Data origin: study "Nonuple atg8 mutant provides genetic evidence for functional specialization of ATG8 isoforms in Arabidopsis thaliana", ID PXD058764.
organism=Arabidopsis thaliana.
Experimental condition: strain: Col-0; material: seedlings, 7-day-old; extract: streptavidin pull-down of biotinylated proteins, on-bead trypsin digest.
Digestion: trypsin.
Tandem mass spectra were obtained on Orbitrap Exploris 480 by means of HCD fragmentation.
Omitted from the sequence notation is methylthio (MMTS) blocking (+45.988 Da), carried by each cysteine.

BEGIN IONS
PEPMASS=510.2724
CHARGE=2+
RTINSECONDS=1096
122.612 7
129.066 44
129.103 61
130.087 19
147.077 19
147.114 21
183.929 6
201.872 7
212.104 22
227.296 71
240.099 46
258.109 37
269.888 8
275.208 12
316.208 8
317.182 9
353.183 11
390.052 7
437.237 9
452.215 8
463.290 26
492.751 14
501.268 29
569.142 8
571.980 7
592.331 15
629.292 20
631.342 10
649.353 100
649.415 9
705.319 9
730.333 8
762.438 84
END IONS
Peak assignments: 147.114 (y1 +K) | 275.208 (y2 +K) | 463.290 (y4 +ST) | 592.331 (y5 +E) | 649.353 (y6 +G) | 762.438 (y7 +I) | 258.109 (b2 +EQ) | 129.103 (y1-H2O) | 130.087 (y1-NH3) | 631.342 (y6-H2O) | 437.237 (y8-NH3++) | 240.099 (b2-H2O) | 353.183 (b3-H2O) | 501.268 (precursor-H2O++) | 317.182 (internal STK)
Assignment: EQIGESTKK
Confidence: 99%
PTMs: none
Precursor mass error: +0.7 ppm
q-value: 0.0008
Order not fixed by the main ion series: E1-Q2, S6-T7